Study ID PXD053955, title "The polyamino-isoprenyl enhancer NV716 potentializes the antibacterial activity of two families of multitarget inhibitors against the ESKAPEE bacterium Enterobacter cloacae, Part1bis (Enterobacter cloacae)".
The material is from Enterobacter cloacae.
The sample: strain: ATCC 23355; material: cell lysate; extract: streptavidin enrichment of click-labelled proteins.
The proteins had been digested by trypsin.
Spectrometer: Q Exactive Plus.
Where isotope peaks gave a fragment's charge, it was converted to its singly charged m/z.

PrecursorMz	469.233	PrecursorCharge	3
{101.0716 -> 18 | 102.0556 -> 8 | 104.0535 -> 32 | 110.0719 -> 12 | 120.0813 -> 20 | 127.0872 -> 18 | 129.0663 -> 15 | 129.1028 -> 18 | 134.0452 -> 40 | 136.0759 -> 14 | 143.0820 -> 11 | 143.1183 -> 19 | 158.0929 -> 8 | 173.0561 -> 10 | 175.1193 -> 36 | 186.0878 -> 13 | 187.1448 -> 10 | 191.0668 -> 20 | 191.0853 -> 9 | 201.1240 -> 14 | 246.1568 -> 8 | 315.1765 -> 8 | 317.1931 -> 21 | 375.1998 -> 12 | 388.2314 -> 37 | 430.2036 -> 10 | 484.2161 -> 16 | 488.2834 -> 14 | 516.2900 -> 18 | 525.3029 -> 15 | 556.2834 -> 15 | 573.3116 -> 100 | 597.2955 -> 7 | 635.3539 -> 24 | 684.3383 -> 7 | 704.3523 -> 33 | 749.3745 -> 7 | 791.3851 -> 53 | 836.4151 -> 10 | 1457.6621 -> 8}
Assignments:
101.0716 → a(2)
104.0535 → M immonium
129.0663 → b(2)
143.0820 → int(AA)
158.0929 → a(3)
175.1193 → y(1)
186.0878 → b(3)
201.1240 → int(LS)
246.1568 → y(2)
317.1931 → y(3)
388.2314 → y(4)
484.2161 → b(7)-H2O
516.2900 → y(5)
556.2834 → y(6)-NH3
573.3116 → y(6)
597.2955 → b(8)-H2O
684.3383 → b(9)-H2O
704.3523 → y(7)
791.3851 → y(8)
Peptide call: AGGGSATLSMGQAAAR
Chance of being right: 99%
Modified residues: none
Theoretical neutral mass: 1404.6780 Da
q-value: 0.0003
Species: Enterobacter cloacae
Neutral mass: 1404.677 Da
Residues whose order the peaks leave open: A1-G2, G4-L8